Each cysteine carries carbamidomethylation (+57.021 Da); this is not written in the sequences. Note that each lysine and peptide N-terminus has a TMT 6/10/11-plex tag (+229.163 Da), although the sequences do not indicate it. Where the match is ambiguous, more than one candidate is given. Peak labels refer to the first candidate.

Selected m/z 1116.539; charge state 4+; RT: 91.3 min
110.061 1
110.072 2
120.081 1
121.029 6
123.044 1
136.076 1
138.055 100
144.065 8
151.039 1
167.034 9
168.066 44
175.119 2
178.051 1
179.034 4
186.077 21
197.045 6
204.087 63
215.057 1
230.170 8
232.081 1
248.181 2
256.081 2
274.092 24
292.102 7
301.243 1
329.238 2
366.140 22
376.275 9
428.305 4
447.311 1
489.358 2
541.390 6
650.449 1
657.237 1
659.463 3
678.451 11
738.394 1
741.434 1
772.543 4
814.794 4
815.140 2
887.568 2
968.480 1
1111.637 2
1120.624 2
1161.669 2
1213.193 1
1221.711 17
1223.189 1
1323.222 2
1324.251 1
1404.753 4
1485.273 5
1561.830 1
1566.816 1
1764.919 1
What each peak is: -
Best match: unidentified
Neutral mass: 4462.127 Da

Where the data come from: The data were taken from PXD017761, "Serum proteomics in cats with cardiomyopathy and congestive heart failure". The sample under study is from Felis catus. Sample conditions: material: serum. Proteins were subjected to digestion with trypsin. Analysis was carried out on Q Exactive.